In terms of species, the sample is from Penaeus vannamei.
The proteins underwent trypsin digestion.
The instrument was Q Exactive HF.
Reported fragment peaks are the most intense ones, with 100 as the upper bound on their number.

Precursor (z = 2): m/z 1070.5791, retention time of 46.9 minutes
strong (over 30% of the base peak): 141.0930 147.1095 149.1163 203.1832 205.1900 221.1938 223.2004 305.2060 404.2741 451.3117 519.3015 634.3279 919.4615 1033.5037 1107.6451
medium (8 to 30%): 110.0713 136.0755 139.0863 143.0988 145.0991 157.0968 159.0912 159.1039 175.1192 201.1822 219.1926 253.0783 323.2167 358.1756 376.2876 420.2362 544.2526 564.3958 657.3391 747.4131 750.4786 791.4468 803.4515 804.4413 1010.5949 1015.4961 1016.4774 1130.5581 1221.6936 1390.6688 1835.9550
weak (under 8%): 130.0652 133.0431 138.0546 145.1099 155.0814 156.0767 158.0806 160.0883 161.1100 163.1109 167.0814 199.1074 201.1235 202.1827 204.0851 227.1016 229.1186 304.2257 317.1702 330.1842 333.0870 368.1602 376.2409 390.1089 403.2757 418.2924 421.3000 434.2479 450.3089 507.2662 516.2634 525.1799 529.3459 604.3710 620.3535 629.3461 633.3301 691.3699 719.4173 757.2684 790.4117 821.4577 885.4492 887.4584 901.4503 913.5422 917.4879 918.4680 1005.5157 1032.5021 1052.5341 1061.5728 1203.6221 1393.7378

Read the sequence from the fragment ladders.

The precursor's neutral mass is 2139.144 Da, given m/z 1070.5791 and charge 2+.

The y series goes from the C-terminus, and its starting value is water plus a proton (19.018):
y1 451.3117: +432.2939 = K(+304.21)
y2 564.3958: +113.0841 = L/I
y3 750.4786: +186.0828 = W
y4 913.5422: +163.0636 = Y
y5 1010.5949: +97.0527 = P
y6 1107.6451: +97.0502 = P
y7 1221.6936: +114.0485 = N
y9 1393.7378: +172.0442 = a gap consistent with D + G
From the final y ion to the whole peptide (MH+): 746.41 = a stretch that the mass alone does not identify

b series, read from the N-terminus, beginning at a proton (1.007):
b1 404.2741: +403.2668 = V with the terminal +304.21
b2 519.3015: +115.0274 = D
b3 634.3279: +115.0264 = D
b4 747.4131: +113.0852 = L/I
b5 804.4413: +57.0282 = G
b6 919.4615: +115.0202 = D
b7 1033.5037: +114.0422 = N
b8 1130.5581: +97.0544 = P
b10 1390.6688: +260.1107 = a gap consistent with L/I + M(+15.99), or P + Y
Taking water and the last b ion from MH+ leaves 731.47 = a stretch that the mass alone does not identify

Peptide matched to the spectrum: [iTRAQ8plex]-VDDIGDNPPYWIK[iTRAQ8plex], computed mass 2139.146 Da. The ladders do not distinguish L from I.

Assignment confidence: 0.99
Fragment assignments: 451.3117 y1 | 564.3958 y2 | 750.4786 y3 | 913.5422 y4 | 1010.5949 y5 | 1107.6451 y6 | 1221.6936 y7 | 1393.7378 y9 | 404.2741 b1 | 519.3015 b2 | 634.3279 b3 | 747.4131 b4 | 804.4413 b5 | 919.4615 b6 | 1033.5037 b7 | 1130.5581 b8 | 1390.6688 b10 | 901.4503 b6-H2O | 1015.4961 b7-H2O | 1016.4774 b7-NH3 | 376.2876 a1 | 719.4173 a4 | 1005.5157 a7 | 1061.5728 prec-H2O++ | 201.1235 internal DI-CO | 229.1186 internal DI | 358.1756 internal PPY | 544.2526 internal PPYW | 657.3391 internal PPYWI | 136.0755 immonium Y | 159.0912 immonium W